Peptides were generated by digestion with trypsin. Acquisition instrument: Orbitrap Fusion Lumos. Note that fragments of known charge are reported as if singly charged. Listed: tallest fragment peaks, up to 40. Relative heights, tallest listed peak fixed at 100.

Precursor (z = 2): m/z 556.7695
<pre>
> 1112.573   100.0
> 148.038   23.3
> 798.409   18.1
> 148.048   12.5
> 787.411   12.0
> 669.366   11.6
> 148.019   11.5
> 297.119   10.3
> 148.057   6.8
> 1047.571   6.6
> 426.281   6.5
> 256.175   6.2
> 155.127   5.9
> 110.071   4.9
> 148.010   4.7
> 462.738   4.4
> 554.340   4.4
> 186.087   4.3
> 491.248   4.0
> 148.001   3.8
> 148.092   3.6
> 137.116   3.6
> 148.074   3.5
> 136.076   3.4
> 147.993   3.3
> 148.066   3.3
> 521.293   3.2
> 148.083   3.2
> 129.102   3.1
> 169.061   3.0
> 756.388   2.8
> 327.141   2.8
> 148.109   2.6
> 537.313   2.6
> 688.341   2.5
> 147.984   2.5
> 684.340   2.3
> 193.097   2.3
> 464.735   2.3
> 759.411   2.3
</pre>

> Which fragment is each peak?
y1-H2O = 137.12; y1 = 155.13; b2-H2O = 169.06; y2 = 256.18; b3-H2O = 297.12; y4 = 426.28; y5-NH3 = 537.31; y5 = 554.34; y6 = 669.37; y7 = 798.41

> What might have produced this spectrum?
EGQEDQGLTK[+8.0142], 99%

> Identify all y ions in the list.
y1, y2, y4, y5, y6 and y7.